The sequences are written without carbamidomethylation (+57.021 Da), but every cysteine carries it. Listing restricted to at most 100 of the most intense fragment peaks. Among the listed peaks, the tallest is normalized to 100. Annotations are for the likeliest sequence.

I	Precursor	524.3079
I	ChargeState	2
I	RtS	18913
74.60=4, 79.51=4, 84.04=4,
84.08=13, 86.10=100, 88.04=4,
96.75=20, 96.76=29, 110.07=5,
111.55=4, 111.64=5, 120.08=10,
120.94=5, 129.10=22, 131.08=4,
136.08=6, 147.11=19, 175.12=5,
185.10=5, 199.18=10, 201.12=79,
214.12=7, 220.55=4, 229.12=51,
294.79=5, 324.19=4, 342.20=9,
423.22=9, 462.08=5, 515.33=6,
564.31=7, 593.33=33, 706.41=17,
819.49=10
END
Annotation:
84.04 → Imm-E-H2O
84.08 → Imm-K-NH3
86.10 → Imm-L/I
88.04 → a1+
120.08 → Imm-F
129.10 → y1-H2O+
147.11 → y1+
201.12 → a2+
229.12 → b2+
324.19 → b3-H2O+
342.20 → b3+
423.22 → y3+
593.33 → y5+
706.41 → y6+
819.49 → y7+
Peptide: DLLIGIFEK
Confidence: very strong
Modified residues: none
Molecular formula: C50H82N10O14
Monoisotopic mass: 1046.6012 Da
Precursor error: +0.0 ppm
Backbone bonds with an ion: 5 of 8
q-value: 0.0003
From protein: RNA helicase (TRIADDRAFT_51339, B3RIJ4)
Residues: 61-69
Precursor neutral mass: 1046.601 Da
Residues whose order the peaks leave open: D1-L2, G5-I6, F7-E8

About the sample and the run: The origin of the sample is Trichoplax sp. H2. Sample details: material: whole animals. The peptides come from proteins digested with trypsin. The measurements used Q Exactive as the mass spectrometer and HCD for fragmentation.